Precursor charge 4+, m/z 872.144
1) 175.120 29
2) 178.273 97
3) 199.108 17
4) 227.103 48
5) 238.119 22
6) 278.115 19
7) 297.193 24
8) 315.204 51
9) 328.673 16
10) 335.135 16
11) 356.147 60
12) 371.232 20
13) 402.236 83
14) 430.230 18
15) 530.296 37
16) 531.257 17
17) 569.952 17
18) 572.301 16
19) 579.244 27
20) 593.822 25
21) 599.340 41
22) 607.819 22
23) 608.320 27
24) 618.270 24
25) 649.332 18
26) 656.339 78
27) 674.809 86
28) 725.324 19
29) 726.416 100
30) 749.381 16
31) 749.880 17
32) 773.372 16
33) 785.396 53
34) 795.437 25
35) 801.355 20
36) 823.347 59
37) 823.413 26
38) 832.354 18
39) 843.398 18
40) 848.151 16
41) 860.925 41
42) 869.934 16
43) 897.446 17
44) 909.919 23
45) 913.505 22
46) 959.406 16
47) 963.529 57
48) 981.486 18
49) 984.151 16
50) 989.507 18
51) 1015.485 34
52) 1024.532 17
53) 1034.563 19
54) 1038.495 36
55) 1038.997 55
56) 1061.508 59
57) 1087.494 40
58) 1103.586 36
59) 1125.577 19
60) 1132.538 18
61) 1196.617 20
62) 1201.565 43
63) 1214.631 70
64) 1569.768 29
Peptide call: KLELDGEKETAPEEPGS(+79.97)PAKS(+79.97)APAS(+79.97)PVQSPAK (confidence 0.99)
PTMs: phosphorylation on S17, phosphorylation on S21 and phosphorylation on S25; Elemental formula: C140H232N37O60P3; Intensity explained: 52%
Explained peaks:
199.108 → internal PE-28
227.103 → internal PE
297.193 → y3-18
315.204 → y3
356.147 → internal PEE
371.232 → b3
402.236 → y4
430.230 → internal KETA
530.296 → y5
531.257 → y10^2+
572.301 → b10^2+
599.340 → b5
607.819 → b11^2+
608.320 → b11^2+ M+1
618.270 → internal PGS(+79.97)PAK
726.416 → y7
749.381 → y15-98^2+
749.880 → y15-98^2+ M+1
795.437 → y8-98
909.919 → y18-98^2+
913.505 → b8
963.529 → y10-98
1024.532 → b9-18
1034.563 → y11-98
1061.508 → y10
1087.494 → y21-98^2+
1125.577 → b10-18
1132.538 → y11
1196.617 → b11-18
1201.565 → y12-98
1214.631 → b11
1569.768 → b14

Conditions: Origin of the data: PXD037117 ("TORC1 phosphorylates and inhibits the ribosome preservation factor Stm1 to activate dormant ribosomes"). The study covers Saccharomyces cerevisiae and Homo sapiens. Sample conditions: extract: phosphopeptides (Fe(III)-IMAC enrichment). Data were collected on Orbitrap Fusion Lumos.